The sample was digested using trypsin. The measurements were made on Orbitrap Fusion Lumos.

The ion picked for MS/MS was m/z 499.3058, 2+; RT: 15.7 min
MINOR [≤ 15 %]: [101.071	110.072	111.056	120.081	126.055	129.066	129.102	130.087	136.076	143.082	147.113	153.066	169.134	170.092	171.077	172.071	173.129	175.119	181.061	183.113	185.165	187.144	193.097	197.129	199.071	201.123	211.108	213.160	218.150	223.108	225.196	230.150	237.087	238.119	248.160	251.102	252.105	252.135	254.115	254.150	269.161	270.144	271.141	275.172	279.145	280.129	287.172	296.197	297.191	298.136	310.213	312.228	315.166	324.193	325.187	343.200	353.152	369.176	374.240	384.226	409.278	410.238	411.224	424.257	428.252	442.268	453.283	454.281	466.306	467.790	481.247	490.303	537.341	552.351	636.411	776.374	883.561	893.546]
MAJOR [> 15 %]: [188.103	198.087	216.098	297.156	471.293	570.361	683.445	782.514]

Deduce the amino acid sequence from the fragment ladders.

The precursor is at m/z 499.3058, its charge is 2+, and its neutral mass is 996.597 Da.

y ladder, starting at 19.018 for water plus a proton, read from the C-terminus:
y1 147.113: +128.095 = K
y2 218.150: +71.037 = A
y3 275.172: +57.022 = G
y4 374.240: +99.068 = V
y5 471.293: +97.053 = P
y6 570.361: +99.068 = V
y7 683.445: +113.084 = L/I
y8 782.514: +99.069 = V
y9 883.561: +101.047 = T
Mass difference, last y ion to MH+: 114.04 = N

b-ion ladder, read starting at the N-terminus, from a single proton (1.007):
b2 216.098: +215.091 = tentatively N + T, or Q + S, order unknown
b3 315.166: +99.068 = V
b4 428.252: +113.086 = L/I

The sequence assigned to this spectrum is NTVIVPVGAK, and its computed mass is 996.597 Da. The ladders do not distinguish L from I.

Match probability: 0.99
Assigned peaks: y5 at 471.293 | y7 at 683.445 | y8 at 782.514 | y6 at 570.361 | b2 at 216.098 | a2 at 188.103 | b3-H2O at 297.156 | b2-H2O at 198.087 | b3 at 315.166 | y3 at 275.172 | int(PVGA) at 325.187 | int(VI) at 213.160 | precursor-H2O^2 at 490.303 | int(VI-CO) at 185.165 | y1 at 147.113 | y1-H2O at 129.102 | y2-NH3 at 201.123 | int(GA) at 129.066 | int(VP) at 197.129 | int(PVG) at 254.150 | int(VP-CO) at 169.134 | a3 at 287.172 | b4-NH3 at 411.224 | b4 at 428.252 | y4 at 374.240 | y1-NH3 at 130.087 | b2-NH3 at 199.071 | int(VPV) at 296.197 | b4-H2O at 410.238 | y2 at 218.150 | int(VIV) at 312.228 | y9 at 883.561 | int(IVP) at 310.213 | int(VIVP) at 409.278 | int(GA-CO) at 101.071